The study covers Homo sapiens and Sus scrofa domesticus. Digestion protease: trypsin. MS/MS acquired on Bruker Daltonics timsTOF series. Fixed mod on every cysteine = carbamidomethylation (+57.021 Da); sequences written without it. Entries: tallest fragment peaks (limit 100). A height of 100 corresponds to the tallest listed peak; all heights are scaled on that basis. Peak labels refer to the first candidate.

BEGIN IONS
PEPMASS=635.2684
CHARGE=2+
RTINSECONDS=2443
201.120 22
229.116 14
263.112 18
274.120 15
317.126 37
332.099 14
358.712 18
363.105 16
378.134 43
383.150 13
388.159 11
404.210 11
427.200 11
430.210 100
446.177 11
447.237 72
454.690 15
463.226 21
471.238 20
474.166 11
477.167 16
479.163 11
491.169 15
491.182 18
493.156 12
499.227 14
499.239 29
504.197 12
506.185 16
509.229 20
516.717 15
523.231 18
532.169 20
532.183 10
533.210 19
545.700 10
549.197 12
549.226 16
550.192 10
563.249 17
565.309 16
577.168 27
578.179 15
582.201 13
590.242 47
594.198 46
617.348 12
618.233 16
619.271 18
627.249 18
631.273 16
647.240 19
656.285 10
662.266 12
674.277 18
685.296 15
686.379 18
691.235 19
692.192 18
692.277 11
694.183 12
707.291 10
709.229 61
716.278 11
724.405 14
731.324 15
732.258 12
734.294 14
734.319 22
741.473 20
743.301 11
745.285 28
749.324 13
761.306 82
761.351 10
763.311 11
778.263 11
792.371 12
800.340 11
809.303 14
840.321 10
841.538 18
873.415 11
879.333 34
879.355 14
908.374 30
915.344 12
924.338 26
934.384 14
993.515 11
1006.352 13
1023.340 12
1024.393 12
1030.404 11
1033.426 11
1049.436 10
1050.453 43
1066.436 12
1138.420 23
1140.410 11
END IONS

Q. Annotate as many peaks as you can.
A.
  509.229 y_4+
  840.321 y_7+
  317.126 b_3+
  430.210 b_4+
  590.242 b_5+
  761.306 b_7+
  908.374 b_8+
  1138.420 b_10+
  229.116 y_2-H2O+
  662.266 y_6-H2O+
  743.301 b_7-H2O+
  332.099 internal CGN

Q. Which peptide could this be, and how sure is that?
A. VCGLCGNFDDI (0.98)

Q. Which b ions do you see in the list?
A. b3, b4, b5, b7, b8 and b10.

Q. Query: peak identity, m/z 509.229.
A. It is y_4+ at m/z 509.229: the last 4 residues (FDDI), charge 1+.

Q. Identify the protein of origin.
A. Mucin-5AC (MUC5AC, P98088, Homo sapiens), residues 1032 to 1042.

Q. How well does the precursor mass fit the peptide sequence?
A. Since the calculated m/z is 635.2656, the error works out to +4.5 ppm.